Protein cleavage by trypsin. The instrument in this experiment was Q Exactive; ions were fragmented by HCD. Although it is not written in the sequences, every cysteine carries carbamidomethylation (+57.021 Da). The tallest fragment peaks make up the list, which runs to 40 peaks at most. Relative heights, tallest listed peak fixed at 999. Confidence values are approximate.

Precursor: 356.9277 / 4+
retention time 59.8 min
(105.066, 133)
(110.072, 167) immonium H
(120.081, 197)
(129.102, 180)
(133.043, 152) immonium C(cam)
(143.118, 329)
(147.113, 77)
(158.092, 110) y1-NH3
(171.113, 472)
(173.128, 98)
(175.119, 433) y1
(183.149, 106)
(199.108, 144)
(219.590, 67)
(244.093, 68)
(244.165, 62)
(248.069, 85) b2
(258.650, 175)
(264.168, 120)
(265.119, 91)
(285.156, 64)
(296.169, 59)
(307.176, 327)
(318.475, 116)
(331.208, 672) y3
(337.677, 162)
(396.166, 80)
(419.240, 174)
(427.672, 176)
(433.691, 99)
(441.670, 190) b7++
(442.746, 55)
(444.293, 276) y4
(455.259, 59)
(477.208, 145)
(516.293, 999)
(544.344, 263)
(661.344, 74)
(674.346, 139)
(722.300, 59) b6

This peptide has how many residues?
A total of 12 residues.

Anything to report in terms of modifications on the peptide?
No, there is none to report.

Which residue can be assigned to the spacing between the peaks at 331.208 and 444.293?
A gap of 113.085 fits leucine or isoleucine (L/I), residue mass 113.084.

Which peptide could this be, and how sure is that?
* SCSIHHCVLGVR (very strong)

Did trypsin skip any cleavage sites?
No site was missed.

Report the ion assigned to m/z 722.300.
mz=722.300; ion=b6; description=the first 6 residues (SCSIHH), charge 1+